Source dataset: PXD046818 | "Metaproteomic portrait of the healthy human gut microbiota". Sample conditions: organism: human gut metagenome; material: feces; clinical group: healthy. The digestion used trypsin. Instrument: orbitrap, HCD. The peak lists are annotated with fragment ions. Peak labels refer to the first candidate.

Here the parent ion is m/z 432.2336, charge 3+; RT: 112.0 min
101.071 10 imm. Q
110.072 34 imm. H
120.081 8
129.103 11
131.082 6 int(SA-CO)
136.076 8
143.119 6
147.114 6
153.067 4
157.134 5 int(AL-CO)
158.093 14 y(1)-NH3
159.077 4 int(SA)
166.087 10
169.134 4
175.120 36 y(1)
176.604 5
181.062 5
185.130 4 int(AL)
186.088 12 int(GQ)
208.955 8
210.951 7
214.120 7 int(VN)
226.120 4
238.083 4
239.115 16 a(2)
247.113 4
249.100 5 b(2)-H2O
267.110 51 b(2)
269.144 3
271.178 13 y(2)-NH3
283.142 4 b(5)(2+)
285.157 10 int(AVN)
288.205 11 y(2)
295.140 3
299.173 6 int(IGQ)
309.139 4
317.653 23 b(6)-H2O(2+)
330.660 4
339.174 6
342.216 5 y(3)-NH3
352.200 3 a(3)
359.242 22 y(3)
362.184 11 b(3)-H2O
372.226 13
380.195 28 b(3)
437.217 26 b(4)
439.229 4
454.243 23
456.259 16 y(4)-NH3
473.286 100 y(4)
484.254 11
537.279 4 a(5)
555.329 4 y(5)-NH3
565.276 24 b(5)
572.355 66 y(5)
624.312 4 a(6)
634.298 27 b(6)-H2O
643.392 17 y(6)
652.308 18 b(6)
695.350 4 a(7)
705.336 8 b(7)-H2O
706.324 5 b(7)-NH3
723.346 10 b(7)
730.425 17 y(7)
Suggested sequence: HEIGQSAVNALR
Assignment confidence: 0.99
Formula: C54H91N19O18
Explained intensity: 81%
Bond coverage: 10 of 11
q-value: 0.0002
Order not shown by the fragments: H1-E2